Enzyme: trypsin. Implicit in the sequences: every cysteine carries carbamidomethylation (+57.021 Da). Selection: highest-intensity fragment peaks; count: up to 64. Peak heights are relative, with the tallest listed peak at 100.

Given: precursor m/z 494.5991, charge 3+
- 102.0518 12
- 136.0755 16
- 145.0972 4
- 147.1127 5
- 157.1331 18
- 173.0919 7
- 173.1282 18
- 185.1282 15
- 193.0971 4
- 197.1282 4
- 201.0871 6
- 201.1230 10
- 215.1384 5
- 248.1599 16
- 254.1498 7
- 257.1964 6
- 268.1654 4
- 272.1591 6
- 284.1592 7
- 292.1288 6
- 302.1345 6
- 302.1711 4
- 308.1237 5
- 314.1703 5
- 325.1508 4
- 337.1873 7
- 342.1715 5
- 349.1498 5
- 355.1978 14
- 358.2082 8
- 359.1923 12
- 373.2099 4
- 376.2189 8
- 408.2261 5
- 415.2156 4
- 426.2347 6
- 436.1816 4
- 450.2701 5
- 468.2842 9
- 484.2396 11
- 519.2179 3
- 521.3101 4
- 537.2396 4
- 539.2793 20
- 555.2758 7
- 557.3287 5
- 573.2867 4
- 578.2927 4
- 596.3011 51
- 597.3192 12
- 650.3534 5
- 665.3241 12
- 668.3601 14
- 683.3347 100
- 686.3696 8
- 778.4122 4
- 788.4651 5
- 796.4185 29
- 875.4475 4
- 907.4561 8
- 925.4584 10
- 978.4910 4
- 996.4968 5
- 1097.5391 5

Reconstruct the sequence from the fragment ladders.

Converting the precursor at m/z 494.5991 (3+) to neutral mass gives 1480.775 Da.

From the C-terminus, the y series, with water plus one proton (19.018) as its origin:
y1 147.1127: +128.0949 = K
y2 248.1599: +101.0472 = T
y3 376.2189: +128.0590 = Q
y4 539.2793: +163.0604 = Y
y5 596.3011: +57.0218 = G
y6 683.3347: +87.0336 = S
y7 796.4185: +113.0838 = L/I
y8 925.4584: +129.0399 = E
y9 996.4968: +71.0384 = A
y10 1097.5391: +101.0423 = T
Delta (MH+ - last y): 384.24 = a stretch that the mass alone does not identify

b ions read from the N-terminal end; the starting point is a proton (1.007):
b2 185.1282: +184.1209 = maybe A + L/I; order not shown
b3 272.1591: +87.0309 = S
b? 557.3287: +285.1696 = a stretch that the mass alone does not identify
b? 686.3696: +129.0409 = E

Across the two ladders, b 272.1591 to the complement of y 1097.5391: 113.09 = L/I

The steps fix (184.1209 Da)SLTAELSGYQTK, where a mass stands for residues that they leave open. Mass does not tell L from I, so L stands for either.

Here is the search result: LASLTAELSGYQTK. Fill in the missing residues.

184.1209 = LA (calculated 184.121)
The peptide's calculated mass is 1480.777 Da.

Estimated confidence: 99%
Assigned peaks: immonium Y = 136.0755; internal-TA-CO = 145.0972; y1+ = 147.1127; a2+ = 157.1331; internal-TA = 173.0919; internal-SL-CO = 173.1282; b2+ = 185.1282; internal-LT-H2O = 197.1282; internal-AE = 201.0871; internal-SL = 201.1230; internal-LT = 215.1384; y2+ = 248.1599; b3-H2O+ = 254.1498; b3+ = 272.1591; internal-SLT-H2O = 284.1592; internal-YQ = 292.1288; internal-TAE = 302.1345; internal-SLT = 302.1711; internal-SGY = 308.1237; internal-AEL = 314.1703; y6++ = 342.1715; internal-GYQ = 349.1498; y3-H2O+ = 358.2082; y3-NH3+ = 359.1923; internal-ASLT = 373.2099; y3+ = 376.2189; internal-LTAE = 415.2156; internal-SGYQ = 436.1816; b5-H2O+ = 468.2842; y4+ = 539.2793; b6+ = 557.3287; y5-H2O+ = 578.2927; y5+ = 596.3011; y6-H2O+ = 665.3241; b7-H2O+ = 668.3601; y6+ = 683.3347; b7+ = 686.3696; y7-H2O+ = 778.4122; y7+ = 796.4185; y8-H2O+ = 907.4561; y8+ = 925.4584; y9-H2O+ = 978.4910; y9+ = 996.4968; y10+ = 1097.5391